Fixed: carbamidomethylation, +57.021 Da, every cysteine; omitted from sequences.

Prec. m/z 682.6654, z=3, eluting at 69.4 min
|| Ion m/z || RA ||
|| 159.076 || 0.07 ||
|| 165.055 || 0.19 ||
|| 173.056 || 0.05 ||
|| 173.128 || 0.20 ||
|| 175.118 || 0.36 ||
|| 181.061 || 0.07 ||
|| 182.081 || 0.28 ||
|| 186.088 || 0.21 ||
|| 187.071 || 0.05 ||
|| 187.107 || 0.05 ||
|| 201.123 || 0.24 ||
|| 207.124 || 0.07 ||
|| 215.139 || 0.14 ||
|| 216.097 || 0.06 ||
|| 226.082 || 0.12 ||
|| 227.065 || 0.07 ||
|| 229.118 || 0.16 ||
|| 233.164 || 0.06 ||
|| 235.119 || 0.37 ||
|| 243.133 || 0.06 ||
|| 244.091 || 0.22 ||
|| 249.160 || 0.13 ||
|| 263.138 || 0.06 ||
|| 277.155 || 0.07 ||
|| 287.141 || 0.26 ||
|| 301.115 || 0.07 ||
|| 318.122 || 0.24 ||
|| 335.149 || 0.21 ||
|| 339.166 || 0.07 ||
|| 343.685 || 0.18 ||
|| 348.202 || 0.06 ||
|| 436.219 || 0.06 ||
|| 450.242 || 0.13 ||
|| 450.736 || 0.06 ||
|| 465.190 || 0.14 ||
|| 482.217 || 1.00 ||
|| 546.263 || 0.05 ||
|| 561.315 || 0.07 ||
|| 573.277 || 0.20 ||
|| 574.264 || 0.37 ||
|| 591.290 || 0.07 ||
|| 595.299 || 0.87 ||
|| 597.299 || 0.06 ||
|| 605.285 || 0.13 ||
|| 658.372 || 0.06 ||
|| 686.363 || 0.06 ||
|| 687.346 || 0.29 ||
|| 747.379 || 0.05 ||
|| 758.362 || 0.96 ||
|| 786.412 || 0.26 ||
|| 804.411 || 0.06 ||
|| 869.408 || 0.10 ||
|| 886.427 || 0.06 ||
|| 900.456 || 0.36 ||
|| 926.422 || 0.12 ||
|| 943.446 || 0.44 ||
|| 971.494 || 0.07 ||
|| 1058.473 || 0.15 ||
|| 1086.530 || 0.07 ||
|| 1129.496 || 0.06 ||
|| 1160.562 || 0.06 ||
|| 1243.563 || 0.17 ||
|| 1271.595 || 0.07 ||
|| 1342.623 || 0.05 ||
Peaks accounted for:
175.118	y1+ +R
335.149	y2+ +C
482.217	y3+ +F
595.299	y4+ +L
758.362	y5+ +Y
886.427	y6+ +Q
943.446	y7+ +G
1058.473	y8+ +D
1129.496	y9+ +A
1243.563	y10+ +N
1342.623	y11+ +V
244.091	b2+ +QD
591.290	b5+ +LPH
1160.562	b11+
318.122	y2-NH3+
465.190	y3-NH3+
869.408	y6-NH3+
926.422	y7-NH3+
226.082	b2-H2O+
227.065	b2-NH3+
339.166	b3-H2O+
436.219	b4-H2O+
573.277	b5-H2O+
574.264	b5-NH3+
287.141	b5-H2O++
686.363	b6-H2O+
687.346	b6-NH3+
343.685	b6-H2O++
786.412	b7-NH3+
900.456	b8-NH3+
450.242	b8-H2O++
450.736	b8-NH3++
971.494	b9-NH3+
1086.530	b10-NH3+
1271.595	b12-NH3+
216.097	a2+
159.076	int(AD-CO)
173.056	int(DG)
186.088	int(NA)
187.071	int(AD)
201.123	int(DL-CO)
207.124	int(PH-CO)
229.118	int(DL)
235.119	int(PH)
249.160	int(YL-CO)
277.155	int(YL)
301.115	int(NAD)
348.202	int(LPH)
561.315	int(PHLVN)
Match: QDLPHLVNADGQYLFCR (99%)
Chemical formula: C90H136N26O27S
Calculated mass: 2044.9789 Da
Mass error: -2.2 ppm
Share of listed intensity explained: 86%
Bond coverage: 13 of 16
Organism: Homo sapiens

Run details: Organism: Homo sapiens. Sample conditions: clinical group: rheumatoid arthritis; material: CD14+ monocytes; treatment: tocilizumab; time: 4 months; method: LC-MS/MS Q Exactive. Fragmentation was carried out by HCD.